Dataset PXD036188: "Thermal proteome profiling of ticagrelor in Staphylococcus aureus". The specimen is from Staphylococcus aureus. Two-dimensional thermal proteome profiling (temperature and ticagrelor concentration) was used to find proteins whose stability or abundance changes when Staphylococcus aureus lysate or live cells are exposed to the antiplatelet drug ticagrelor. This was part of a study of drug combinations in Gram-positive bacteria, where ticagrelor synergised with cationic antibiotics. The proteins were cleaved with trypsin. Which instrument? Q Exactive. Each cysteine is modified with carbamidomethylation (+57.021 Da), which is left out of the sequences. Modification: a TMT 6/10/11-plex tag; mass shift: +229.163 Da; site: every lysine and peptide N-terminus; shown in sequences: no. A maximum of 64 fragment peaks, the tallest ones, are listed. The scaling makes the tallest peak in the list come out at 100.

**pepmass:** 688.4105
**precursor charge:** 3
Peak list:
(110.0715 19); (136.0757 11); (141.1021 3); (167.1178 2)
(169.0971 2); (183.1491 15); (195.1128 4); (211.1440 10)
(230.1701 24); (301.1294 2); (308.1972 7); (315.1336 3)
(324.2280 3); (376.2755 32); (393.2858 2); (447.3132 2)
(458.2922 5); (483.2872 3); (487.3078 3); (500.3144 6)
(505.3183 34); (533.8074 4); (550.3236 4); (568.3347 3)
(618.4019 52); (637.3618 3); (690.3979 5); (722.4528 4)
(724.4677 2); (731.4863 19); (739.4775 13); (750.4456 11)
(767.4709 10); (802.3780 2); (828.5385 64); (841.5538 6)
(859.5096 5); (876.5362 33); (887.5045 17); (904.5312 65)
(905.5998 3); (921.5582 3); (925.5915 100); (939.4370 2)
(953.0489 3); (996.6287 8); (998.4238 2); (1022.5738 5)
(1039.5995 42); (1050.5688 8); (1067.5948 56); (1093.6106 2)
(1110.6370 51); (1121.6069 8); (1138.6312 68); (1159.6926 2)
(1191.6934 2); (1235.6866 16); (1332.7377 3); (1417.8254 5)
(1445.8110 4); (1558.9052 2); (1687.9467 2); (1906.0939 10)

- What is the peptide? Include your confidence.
  NRPGIHYAPPILEK - 99%

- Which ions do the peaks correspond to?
  immonium H at 110.0715 | immonium Y at 136.0757 | int. AP-CO at 141.1021 | int. PP-CO at 167.1178 | int. AP at 169.0971 | int. PI-CO at 183.1491 | int. PP at 195.1128 | int. PI at 211.1440 | intact tag at 230.1701 | int. HY at 301.1294 | int. PPI at 308.1972 | int. PIL at 324.2280 | y1 at 376.2755 | b2-NH3 at 483.2872 | y2-H2O at 487.3078 | b2 at 500.3144 | y2 at 505.3183 | int. PPILE at 550.3236 | y3 at 618.4019 | b4-NH3 at 637.3618 | y4 at 731.4863 | a5 at 739.4775 | b5-NH3 at 750.4456 | b5 at 767.4709 | y5 at 828.5385 | a6 at 876.5362 | b6-NH3 at 887.5045 | b6 at 904.5312 | y6 at 925.5915 | y7 at 996.6287 | a7 at 1039.5995 | b7-NH3 at 1050.5688 | b7 at 1067.5948 | a8 at 1110.6370 | b8-NH3 at 1121.6069 | b8 at 1138.6312 | y8 at 1159.6926 | b9 at 1235.6866 | b10 at 1332.7377 | a11 at 1417.8254 | b11 at 1445.8110 | b12 at 1558.9052 | b13 at 1687.9467

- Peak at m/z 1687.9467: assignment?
  The annotation at m/z 1687.9467 is b13, which stands for the first 13 residues (NRPGIHYAPPILE), charge 1+.